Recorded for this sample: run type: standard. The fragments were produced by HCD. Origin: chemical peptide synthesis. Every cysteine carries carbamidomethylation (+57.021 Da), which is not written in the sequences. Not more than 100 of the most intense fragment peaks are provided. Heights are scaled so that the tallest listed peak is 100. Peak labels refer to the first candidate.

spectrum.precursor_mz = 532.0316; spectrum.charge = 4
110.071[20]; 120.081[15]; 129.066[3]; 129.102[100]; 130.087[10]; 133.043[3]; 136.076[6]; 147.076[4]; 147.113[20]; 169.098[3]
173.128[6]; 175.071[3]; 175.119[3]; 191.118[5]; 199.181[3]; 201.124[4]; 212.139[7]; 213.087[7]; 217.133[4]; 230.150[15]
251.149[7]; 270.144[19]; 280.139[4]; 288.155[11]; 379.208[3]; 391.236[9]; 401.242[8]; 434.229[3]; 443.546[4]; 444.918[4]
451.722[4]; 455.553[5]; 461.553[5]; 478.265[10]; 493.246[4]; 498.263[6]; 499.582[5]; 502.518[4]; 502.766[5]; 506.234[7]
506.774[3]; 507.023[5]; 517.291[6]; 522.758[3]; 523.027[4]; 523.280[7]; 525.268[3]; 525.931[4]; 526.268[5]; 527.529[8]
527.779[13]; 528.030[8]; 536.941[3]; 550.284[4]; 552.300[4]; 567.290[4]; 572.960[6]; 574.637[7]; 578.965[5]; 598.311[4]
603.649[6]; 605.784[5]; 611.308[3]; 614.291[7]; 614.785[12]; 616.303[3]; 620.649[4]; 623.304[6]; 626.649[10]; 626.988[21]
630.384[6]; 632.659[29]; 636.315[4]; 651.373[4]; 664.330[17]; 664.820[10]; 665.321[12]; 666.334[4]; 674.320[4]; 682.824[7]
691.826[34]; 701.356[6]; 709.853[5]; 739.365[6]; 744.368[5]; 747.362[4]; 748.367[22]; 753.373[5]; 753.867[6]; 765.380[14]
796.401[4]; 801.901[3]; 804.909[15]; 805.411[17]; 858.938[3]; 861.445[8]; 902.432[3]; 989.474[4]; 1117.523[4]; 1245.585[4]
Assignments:
| m/z | ion |
|---|---|
| 147.113 | y1 |
| 391.236 | y3 |
| 478.265 | y4 |
| 664.330 | y6 |
| 765.380 | y7 |
| 902.432 | y8 |
| 451.722 | y8^2+ |
| 989.474 | y9 |
| 1117.523 | y10 |
| 1245.585 | y11 |
| 623.304 | y11^2+ |
| 691.826 | y12^2+ |
| 461.553 | y12^3+ |
| 748.367 | y13^2+ |
| 804.909 | y14^2+ |
| 536.941 | y14^3+ |
| 861.445 | y15^2+ |
| 574.637 | y15^3+ |
| 603.649 | y16^3+ |
| 632.659 | y17^3+ |
| 230.150 | b2 |
| 517.291 | b5 |
| 630.384 | b6 |
| 578.965 | b16^3+ |
| 611.308 | b17^3+ |
| 129.102 | y1-H2O |
| 130.087 | y1-NH3 |
| 747.362 | y7-H2O |
| 614.291 | y11-H2O^2+ |
| 614.785 | y11-NH3^2+ |
| 682.824 | y12-H2O^2+ |
| 739.365 | y13-H2O^2+ |
| 796.401 | y14-NH3^2+ |
| 212.139 | b2-H2O |
| 858.938 | b16-H2O^2+ |
| 527.529 | precursor-H2O^4+ |
| 527.779 | precursor-NH3^4+ |
| 147.076 | internal-SS-CO |
| 173.128 | internal-SL-CO |
| 175.071 | internal-SS |
| 201.124 | internal-SL |
| 251.149 | internal-IH |
| 270.144 | internal-SSL-H2O |
| 288.155 | internal-SSL |
| 379.208 | internal-IHQ |
| 401.242 | internal-SSLI |
| 110.071 | imm. H |
| 120.081 | imm. F |
| 528.030 | precursor-NH3^4+ isotope |
| 805.411 | y14^2+ isotope |
Candidate sequences:
1. TKSSLIIHQQSHTGESPFK | 0.99
Elemental formula: C93H149N27O30
Monoisotopic mass: 2124.0964 Da
Intensity explained: 69%
Bond coverage: 16 of 18